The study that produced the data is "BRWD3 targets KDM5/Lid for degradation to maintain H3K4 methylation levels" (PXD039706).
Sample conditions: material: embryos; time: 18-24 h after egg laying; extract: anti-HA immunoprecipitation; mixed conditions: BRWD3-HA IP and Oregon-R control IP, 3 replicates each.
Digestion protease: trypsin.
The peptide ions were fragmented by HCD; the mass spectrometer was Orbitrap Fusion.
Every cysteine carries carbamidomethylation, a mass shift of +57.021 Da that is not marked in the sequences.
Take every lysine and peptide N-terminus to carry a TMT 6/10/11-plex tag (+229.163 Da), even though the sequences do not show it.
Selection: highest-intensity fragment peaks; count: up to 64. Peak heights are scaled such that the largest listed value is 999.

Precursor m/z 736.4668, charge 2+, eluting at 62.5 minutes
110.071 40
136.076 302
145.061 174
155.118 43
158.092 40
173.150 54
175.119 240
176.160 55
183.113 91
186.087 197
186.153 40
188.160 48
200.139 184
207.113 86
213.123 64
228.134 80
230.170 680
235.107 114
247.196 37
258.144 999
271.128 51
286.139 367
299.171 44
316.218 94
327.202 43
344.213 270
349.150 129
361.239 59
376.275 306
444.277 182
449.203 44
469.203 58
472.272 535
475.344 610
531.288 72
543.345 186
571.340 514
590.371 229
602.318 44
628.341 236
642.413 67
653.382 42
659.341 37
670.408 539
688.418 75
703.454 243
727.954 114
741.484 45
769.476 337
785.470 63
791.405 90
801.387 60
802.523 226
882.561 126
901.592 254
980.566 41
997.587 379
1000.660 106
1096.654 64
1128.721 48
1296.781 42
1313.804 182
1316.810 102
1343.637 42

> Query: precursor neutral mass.
1470.919 Da = 2 × (m/z − 1.00728).

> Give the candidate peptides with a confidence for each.
NQVVVLDVK (0.99)

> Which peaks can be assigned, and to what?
{"200.139": "QV-28 internal", "228.134": "QV internal", "230.170": "intact tag", "316.218": "a1", "327.202": "QVV internal", "344.213": "b1", "376.275": "y1", "444.277": "a2", "472.272": "b2", "475.344": "y2", "543.345": "a3", "571.340": "b3", "590.371": "y3", "642.413": "a4", "653.382": "b4-17", "670.408": "b4", "703.454": "y4", "727.954": "parent-17^2+", "741.484": "a5", "769.476": "b5", "802.523": "y5", "882.561": "b6", "901.592": "y6", "980.566": "b7-17", "997.587": "b7", "1000.660": "y7", "1096.654": "b8", "1128.721": "y8"}

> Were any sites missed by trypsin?
No, none.